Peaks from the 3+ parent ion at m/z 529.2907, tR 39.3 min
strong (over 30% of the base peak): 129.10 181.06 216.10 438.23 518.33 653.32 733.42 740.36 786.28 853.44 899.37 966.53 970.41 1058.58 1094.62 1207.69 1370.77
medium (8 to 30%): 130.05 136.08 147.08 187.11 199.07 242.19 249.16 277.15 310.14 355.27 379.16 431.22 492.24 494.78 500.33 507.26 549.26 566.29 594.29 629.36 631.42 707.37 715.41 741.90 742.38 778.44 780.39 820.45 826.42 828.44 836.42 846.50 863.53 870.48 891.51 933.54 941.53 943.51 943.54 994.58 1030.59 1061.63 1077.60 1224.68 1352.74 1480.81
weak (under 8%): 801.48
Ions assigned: 147.08 = y1; 310.14 = y2; 438.23 = y3; 566.29 = y4; 653.32 = y5; 740.36 = y6; 853.44 = y7; 966.53 = y8; 1094.62 = y9; 1370.77 = y11; 216.10 = b2; 379.16 = b3; 492.24 = b4; 733.42 = b6; 846.50 = b7; 933.54 = b8; 130.05 = y1-NH3; 549.26 = y4-NH3; 836.42 = y7-NH3; 1077.60 = y9-NH3; 1352.74 = y11-H2O; 1480.81 = y12-H2O; 199.07 = b2-NH3; 715.41 = b6-H2O; 242.19 = internal LK; 249.16 = internal YL-CO; 277.15 = internal YL; 355.27 = internal LKL; 431.22 = internal SSQK; 507.26 = internal SQKY; 518.33 = internal YLKL; 136.08 = imm Y
Best match: SQYLKLLSSQKYQ 99%
Calculated monoisotopic mass: 1584.8512 Da
Mass error: -0.6 ppm
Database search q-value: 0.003
Source protein: Lysosomal protective protein (CTSA, P10619)
Protein positions: 379-391
Organism: Homo sapiens
Measured neutral mass: 1584.850 Da
Order taken from the database: S1-Q2

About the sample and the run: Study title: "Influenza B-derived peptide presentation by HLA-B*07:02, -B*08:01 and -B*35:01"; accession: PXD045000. Taxon: Homo sapiens. The sample: strain: C1R.B*07:02; material: B-lymphoblastoid cells; genotype: transfected with HLA-B*07:02; treatment: uninfected; extract: HLA class I peptides immunopurified with W6/32 antibody; fraction: pool 8. The peptides were measured without protease digestion. Analysis was carried out on Q Exactive.